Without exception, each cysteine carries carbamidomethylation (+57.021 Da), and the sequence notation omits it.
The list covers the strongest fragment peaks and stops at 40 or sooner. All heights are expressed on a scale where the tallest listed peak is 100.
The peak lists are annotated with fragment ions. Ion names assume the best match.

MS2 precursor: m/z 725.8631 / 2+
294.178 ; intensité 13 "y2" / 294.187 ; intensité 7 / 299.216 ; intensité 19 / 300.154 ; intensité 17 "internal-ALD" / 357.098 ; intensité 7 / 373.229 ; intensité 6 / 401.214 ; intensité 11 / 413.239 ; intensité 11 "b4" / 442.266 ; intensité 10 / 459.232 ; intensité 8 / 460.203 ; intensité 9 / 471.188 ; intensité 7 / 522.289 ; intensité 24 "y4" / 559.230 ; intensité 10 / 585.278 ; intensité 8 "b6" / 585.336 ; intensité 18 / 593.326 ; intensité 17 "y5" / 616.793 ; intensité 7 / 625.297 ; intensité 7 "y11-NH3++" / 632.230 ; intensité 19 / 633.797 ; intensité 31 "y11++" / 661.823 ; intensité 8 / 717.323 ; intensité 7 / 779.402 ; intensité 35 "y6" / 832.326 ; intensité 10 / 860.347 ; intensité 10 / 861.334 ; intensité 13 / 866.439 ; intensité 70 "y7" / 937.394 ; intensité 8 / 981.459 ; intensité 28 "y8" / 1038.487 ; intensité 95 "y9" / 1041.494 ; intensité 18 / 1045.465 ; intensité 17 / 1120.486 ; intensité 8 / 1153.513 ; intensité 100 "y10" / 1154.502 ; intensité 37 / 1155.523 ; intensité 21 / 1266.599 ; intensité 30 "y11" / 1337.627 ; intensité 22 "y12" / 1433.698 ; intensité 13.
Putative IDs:
- LALDGDSWADIFK - 99%
Modified residues: none; Formula: C67H99N15O21; Intensity explained: 62%; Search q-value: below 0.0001; Protein: Putative phospholipase B-like 2 (PLBD2, Q2KIY5); Protein's organism: Bos taurus; Order taken from the database: D10-I11, F12-K13

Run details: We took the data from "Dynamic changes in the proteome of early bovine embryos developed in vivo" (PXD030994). The material is from Bos taurus. The study follows proteome changes across preimplantation development of bovine embryos produced in vivo in superovulated, inseminated donor cows. Pools of embryos at successive stages (8-12 cell, morula, compact morula, blastocyst in these runs) were compared by label-free spectral counting, with pairwise comparisons between consecutive stages. Peptides were generated by digestion with trypsin. The mass spectrometer was timsTOF Pro.